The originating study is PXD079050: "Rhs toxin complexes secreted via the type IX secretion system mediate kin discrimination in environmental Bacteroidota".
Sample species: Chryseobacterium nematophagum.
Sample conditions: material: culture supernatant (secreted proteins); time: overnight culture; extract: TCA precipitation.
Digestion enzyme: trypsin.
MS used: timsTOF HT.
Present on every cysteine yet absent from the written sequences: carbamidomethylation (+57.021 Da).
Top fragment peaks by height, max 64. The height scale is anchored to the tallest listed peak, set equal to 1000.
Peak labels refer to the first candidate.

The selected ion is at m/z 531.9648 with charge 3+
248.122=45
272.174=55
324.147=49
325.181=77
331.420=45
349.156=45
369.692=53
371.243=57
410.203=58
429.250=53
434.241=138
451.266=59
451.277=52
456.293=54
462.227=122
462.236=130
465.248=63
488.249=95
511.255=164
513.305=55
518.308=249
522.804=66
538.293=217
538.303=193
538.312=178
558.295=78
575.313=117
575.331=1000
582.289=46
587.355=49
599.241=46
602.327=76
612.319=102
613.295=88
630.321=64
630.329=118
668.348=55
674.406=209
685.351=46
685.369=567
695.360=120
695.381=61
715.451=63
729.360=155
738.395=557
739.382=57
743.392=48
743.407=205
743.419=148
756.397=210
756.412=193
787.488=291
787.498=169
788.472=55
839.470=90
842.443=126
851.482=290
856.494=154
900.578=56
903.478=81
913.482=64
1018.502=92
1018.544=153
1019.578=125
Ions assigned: 272.174 (y2 +PR), 371.243 (y3 +V), 518.308 (y4 +F), 575.331 (y5 +G), 738.395 (y6 +Y), 851.482 (y7 +L), 1019.578 (y9 +PA), 349.156 (b3 +FSN), 462.236 (b4 +I), 575.313 (b5 +I), 743.407 (b7 +PA), 856.494 (b8 +L), 558.295 (b5-NH3), 839.470 (b8-NH3), 434.241 (a4)
Likeliest peptide: FSNIIPALYGFVPR
Conf.: confident, 99%
Close rivals: none
Modifications: none | Calculated monoisotopic mass: 1592.8715 Da | Share of listed intensity explained: 38% | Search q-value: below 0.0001 | Measured neutral mass: 1592.873 Da